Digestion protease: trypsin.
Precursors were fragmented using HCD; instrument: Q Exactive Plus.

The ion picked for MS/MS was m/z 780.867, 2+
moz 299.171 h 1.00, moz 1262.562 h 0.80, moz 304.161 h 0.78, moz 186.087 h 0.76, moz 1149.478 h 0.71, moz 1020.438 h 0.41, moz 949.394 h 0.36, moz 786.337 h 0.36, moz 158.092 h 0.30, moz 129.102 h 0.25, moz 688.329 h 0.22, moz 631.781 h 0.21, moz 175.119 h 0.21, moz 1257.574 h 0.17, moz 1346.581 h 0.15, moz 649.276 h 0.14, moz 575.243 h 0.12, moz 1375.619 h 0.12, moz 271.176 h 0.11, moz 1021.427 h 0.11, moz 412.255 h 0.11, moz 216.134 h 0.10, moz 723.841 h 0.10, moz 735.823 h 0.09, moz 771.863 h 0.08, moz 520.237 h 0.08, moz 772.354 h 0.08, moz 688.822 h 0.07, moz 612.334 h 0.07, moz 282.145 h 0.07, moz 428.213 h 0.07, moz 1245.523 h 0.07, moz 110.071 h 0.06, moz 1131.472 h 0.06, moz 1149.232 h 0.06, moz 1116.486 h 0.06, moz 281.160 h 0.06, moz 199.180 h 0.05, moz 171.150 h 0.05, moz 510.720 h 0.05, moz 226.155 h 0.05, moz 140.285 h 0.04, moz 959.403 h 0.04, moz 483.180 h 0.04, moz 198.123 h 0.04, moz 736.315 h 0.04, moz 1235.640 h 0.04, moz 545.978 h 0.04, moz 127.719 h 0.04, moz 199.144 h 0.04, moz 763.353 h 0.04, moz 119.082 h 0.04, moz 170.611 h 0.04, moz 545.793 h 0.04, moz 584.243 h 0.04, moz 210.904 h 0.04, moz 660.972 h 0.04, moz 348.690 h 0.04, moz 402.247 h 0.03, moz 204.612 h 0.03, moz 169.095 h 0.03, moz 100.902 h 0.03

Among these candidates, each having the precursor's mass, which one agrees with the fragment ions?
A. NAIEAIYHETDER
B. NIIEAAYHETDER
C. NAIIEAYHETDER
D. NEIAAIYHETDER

C, that is, NAIIEAYHETDER. Counting the matched b and y ions gives 15 for A, 11 for B, 19 for C and 10 for D.

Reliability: near certain, 99%
Ions assigned:
175.119  y1+
304.161  y2+
520.237  y4+
649.276  y5+
786.337  y6+
949.394  y7+
1020.438  y8+
510.720  y8++
1149.478  y9+
575.243  y9++
1262.562  y10+
631.781  y10++
688.329  y11++
723.841  y12++
186.087  b2+
299.171  b3+
412.255  b4+
612.334  b6+
1257.574  b11+
1131.472  y9-H2O+
281.160  b3-H2O+
282.145  b3-NH3+
158.092  a2+
271.176  a3+
771.863  prec-H2O++
772.354  prec-NH3++
483.180  int(HETD)
110.071  immonium H